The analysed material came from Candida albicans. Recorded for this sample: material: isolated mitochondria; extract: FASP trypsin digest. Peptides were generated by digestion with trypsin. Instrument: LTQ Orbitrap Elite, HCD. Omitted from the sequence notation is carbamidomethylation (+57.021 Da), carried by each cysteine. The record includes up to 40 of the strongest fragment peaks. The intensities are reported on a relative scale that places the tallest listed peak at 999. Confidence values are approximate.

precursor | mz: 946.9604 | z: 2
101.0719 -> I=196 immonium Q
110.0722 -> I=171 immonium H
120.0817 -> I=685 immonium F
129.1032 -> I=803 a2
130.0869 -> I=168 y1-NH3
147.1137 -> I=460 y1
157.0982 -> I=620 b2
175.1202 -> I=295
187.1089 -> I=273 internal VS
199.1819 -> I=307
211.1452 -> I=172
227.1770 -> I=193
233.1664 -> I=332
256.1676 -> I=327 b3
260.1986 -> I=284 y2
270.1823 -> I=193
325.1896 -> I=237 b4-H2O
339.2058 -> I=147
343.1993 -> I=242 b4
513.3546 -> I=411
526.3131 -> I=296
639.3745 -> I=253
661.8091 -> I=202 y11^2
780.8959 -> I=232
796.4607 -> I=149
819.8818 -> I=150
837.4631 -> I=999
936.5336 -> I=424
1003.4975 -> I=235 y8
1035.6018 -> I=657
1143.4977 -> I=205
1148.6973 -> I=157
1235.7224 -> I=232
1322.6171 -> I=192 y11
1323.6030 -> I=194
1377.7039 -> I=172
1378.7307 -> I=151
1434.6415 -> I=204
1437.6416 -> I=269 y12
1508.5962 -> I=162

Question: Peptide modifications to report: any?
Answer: No.

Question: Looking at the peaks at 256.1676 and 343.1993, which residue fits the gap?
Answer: The peaks are 87.0317 apart, matching serine (S) with residue mass 87.0320.

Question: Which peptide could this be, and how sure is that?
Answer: GVVSLDGFDHDDFTQLK, 99%
Probably co-isolated: LLDTDTSIVVPVDTHIR [z=2] - 175.1202 y1; 227.1770 b2; 526.3131 y4; 837.4631 y7; 936.5336 y8; 1035.6018 y9; 1235.7224 y11